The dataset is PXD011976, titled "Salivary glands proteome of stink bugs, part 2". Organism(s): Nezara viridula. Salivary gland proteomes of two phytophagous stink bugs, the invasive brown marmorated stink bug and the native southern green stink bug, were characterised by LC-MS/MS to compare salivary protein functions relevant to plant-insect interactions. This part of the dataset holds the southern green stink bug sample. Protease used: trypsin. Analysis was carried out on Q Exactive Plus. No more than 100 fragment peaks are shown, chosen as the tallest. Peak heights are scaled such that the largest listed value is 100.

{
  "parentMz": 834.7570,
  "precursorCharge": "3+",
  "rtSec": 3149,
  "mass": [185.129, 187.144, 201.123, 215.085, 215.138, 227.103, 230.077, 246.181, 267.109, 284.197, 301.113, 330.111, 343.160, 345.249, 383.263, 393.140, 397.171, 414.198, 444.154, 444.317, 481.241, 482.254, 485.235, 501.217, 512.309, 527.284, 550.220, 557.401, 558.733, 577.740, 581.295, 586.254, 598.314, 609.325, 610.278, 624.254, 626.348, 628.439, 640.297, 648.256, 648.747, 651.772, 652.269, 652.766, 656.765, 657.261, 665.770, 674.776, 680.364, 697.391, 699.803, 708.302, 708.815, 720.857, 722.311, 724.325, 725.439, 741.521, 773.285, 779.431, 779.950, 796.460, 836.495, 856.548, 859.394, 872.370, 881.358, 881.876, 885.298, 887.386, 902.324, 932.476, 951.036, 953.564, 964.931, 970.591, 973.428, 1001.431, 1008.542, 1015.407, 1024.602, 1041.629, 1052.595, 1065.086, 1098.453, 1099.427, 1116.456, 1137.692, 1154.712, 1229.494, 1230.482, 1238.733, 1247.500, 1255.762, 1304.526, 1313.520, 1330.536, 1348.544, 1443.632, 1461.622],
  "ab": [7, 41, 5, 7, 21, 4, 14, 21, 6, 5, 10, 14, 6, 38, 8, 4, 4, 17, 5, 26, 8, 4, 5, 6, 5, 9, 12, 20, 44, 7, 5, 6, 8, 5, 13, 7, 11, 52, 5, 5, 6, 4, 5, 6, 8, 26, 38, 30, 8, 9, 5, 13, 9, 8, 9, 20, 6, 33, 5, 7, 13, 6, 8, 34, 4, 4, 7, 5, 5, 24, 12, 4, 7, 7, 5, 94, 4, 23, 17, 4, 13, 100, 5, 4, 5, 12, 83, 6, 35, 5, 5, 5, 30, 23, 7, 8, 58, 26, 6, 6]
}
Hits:
* TIEHENYNDMTLANDIALVVVK, 0.99
PTMs: none; Intensity explained: 76%; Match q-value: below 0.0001; From protein: Peptidase S1 domain-containing protein (NEZAVI_LOCUS1506, A0A9P0H1Y2); Position in protein: 135-156; Taxon: Nezara viridula
Assignments: 185.129 = internal LA, 187.144 = a2, 215.138 = b2, 230.077 = internal ND, 246.181 = y2, 267.109 = internal EH, 284.197 = internal ALV, 301.113 = internal AND, 343.160 = internal NDI, 345.249 = y3, 383.263 = internal ALVV, 393.140 = internal YND, 414.198 = internal LAND, 444.317 = y4, 481.241 = b4, 501.217 = b8++, 512.309 = y10-H2O++, 550.220 = b9-NH3++, 557.401 = y5, 558.733 = b9++, 610.278 = b5, 624.254 = b10++, 628.439 = y6, 665.770 = b11-H2O++, 674.776 = b11++, 722.311 = b12-H2O++, 724.325 = b6, 741.521 = y7, 856.548 = y8, 859.394 = a7, 872.370 = b15-H2O++, 887.386 = b7, 953.564 = y9-NH3, 970.591 = y9, 973.428 = b17++, 1001.431 = b8, 1024.602 = y10-NH3, 1041.629 = y10, 1098.453 = b9-H2O, 1099.427 = b9-NH3, 1116.456 = b9, 1137.692 = y11-NH3, 1154.712 = y11, 1229.494 = b10-H2O, 1238.733 = y12-NH3, 1247.500 = b10, 1255.762 = y12, 1330.536 = b11-H2O, 1348.544 = b11, 1461.622 = b12